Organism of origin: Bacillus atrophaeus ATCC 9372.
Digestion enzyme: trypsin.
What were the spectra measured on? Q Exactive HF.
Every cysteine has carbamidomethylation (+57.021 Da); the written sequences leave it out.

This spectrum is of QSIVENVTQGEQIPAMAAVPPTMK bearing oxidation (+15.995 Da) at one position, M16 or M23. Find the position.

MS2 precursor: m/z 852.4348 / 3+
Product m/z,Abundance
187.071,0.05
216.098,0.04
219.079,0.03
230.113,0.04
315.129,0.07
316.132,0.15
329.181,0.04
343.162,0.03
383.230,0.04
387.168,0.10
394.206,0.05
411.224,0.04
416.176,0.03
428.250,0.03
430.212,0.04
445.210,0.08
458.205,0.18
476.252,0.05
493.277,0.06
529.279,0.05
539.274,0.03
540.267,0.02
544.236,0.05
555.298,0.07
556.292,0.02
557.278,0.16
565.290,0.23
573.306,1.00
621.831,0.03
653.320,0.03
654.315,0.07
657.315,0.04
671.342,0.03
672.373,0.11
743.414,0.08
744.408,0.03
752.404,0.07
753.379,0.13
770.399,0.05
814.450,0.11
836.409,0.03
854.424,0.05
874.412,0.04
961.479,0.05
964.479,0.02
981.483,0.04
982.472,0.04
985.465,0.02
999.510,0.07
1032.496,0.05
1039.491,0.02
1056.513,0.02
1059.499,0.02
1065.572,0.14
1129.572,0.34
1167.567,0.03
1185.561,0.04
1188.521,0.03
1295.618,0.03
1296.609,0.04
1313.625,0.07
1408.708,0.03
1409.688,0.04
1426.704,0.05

The modification resides on M16; written in full, QSIVENVTQGEQIPAM[Oxidation]AAVPPTMK. Evidence: y5 at 573.306, y6 at 672.373 and y8 at 814.450. Fits M16. Does not fit M23.

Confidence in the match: very strong
Explained peaks:
187.071,internal GE
216.098,b2
219.079,internal AM[Oxidation]
230.113,y4-NH3++
315.129,internal QGE
316.132,internal PAM[Oxidation]
329.181,b3
343.162,internal VEN
387.168,internal PAM[Oxidation]A
411.224,b4-NH3
416.176,internal TQGE
428.250,b4
458.205,internal PAM[Oxidation]AA
476.252,y4
540.267,b5-NH3
555.298,y5-H2O
557.278,internal PAM[Oxidation]AAV
565.290,y11++
573.306,y5
621.831,y12++
653.320,b6-H2O
654.315,b6-NH3
671.342,b6
672.373,y6
743.414,y7
753.379,b7-NH3
770.399,b7
814.450,y8
854.424,b8-NH3
961.479,y9
982.472,b9-NH3
999.510,b9
1065.572,y11-CH4SO
1129.572,y11
1167.567,b11-H2O
1185.561,b11
1295.618,b12-H2O
1296.609,b12-NH3
1313.625,b12
1408.708,b13-H2O
1409.688,b13-NH3
1426.704,b13